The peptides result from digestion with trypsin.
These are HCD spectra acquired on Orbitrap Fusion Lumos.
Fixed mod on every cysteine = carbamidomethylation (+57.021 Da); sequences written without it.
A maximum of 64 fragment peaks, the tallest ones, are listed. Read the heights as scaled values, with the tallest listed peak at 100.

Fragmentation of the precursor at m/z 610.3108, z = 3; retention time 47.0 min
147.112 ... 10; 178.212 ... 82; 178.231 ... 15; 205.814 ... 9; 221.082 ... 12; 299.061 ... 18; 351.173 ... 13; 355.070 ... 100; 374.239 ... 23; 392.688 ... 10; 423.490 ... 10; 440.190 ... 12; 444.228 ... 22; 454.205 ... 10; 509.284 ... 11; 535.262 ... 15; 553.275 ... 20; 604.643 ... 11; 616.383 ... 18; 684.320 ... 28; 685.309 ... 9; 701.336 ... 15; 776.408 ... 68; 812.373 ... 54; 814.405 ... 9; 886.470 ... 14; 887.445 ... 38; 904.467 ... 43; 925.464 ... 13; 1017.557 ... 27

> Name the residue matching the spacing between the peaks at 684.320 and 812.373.
Difference 128.053, in line with glutamine (Q) (residue mass 128.059).

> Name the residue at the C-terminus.
Residue: lysine (K).

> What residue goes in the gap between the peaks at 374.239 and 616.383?
The observed gap, 242.144, agrees with the residue mass of lysine (K) with a diglycine remnant of ubiquitin, 242.138.

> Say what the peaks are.
y1 +K at 147.112 | y4 +GGL at 374.239 | y5 +K(gg) at 616.383 | y6 +C at 776.408 | y7 +Q at 904.467 | y8 +I at 1017.557 | y8 2+ at 509.284 | b4 at 440.190 | b5 +I at 553.275 | b6 +M at 684.320 | b7 +Q at 812.373 | b8 +I at 925.464 | y7-NH3 at 887.445 | y7-NH3 2+ at 444.228 | b5-H2O at 535.262 | precursor-NH3 3+ at 604.643

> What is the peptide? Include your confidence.
NSHTIMQIQCK(gg)GGLK
Confidence in the match: 99%